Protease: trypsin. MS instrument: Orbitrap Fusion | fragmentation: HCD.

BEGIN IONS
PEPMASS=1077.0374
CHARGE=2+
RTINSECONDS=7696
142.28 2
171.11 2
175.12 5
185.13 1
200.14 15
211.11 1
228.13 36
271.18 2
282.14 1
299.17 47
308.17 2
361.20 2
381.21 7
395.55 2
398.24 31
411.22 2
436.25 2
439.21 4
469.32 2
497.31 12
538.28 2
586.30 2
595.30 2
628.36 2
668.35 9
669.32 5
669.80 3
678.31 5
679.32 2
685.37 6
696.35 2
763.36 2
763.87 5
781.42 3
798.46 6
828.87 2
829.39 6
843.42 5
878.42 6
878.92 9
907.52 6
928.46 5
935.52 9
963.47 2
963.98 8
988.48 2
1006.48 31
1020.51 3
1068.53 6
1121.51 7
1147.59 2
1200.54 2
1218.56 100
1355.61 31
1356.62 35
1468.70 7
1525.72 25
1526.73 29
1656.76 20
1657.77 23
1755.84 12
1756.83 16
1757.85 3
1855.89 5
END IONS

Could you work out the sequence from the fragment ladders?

The precursor is at m/z 1077.0374, its charge is 2+, and its neutral mass is 2152.060 Da.

y ladder, starting at 19.018 for water plus a proton, read from the C-terminus:
y1 175.12: +156.10 = R
y2 361.20: +186.08 = W
y4 595.30: +234.10 = a gap that fits A + Y, or F + S, or H + P (order open)
y5 696.35: +101.05 = T
y6 843.42: +147.07 = F
y7 1006.48: +163.06 = Y
y8 1121.51: +115.03 = D
y9 1218.56: +97.05 = P
y10 1355.61: +137.05 = H
y11 1468.70: +113.09 = L/I
y12 1525.72: +57.02 = G
y13 1656.76: +131.04 = M
y14 1755.84: +99.08 = V
Between the last y ion and the whole peptide (MH+): 397.23 = a gap, not read here

The b series goes from the N-terminus, and its starting value is a proton (1.007):
b2 228.13: +227.12 = a gap that fits A + R, or L/I + N, or Q + V (order open)
b3 299.17: +71.04 = A
b4 398.24: +99.07 = V
b5 497.31: +99.07 = V
b6 628.36: +131.05 = M
b7 685.37: +57.01 = G
b8 798.46: +113.09 = L/I
b9 935.52: +137.06 = H
b11 1147.59: +212.07 = a gap that fits D + P (order open)

What the steps support is <227.12>AVVMGLHPDYFT<234.10>WR; they leave the rest open. Leu and Ile weigh the same, so both are written L.

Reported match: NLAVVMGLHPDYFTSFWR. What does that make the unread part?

NL accounts for the 227.12 gap (calc. 227.127).
SF accounts for the 234.10 gap (calc. 234.100).
Peptide mass: 2152.056 Da (calculated).

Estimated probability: 99%
Ions assigned:
171.11: internal AV
175.12: y1
185.13: internal LA
200.14: a2
211.11: b2-NH3
228.13: b2
271.18: a3
282.14: b3-NH3
299.17: b3
308.17: internal GLH
361.20: y2
381.21: b4-NH3
398.24: b4
439.21: internal MGLH
469.32: a5
497.31: b5
595.30: y4
628.36: b6
668.35: b7-NH3
669.32: y10-H2O^2+
669.80: y10-NH3^2+
678.31: y10^2+
679.32: y5-NH3
685.37: b7
696.35: y5
763.36: y12^2+
781.42: b8-NH3
798.46: b8
828.87: y13^2+
843.42: y6
878.42: y14^2+
878.92: y14^2+ isotope
907.52: a9
935.52: b9
963.47: y16^2+
988.48: y7-H2O
1006.48: y7
1068.53: p-NH3^2+
1121.51: y8
1147.59: b11
1200.54: y9-H2O
1218.56: y9
1355.61: y10
1356.62: y10 isotope
1468.70: y11
1525.72: y12
1526.73: y12 isotope
1656.76: y13
1657.77: y13 isotope
1755.84: y14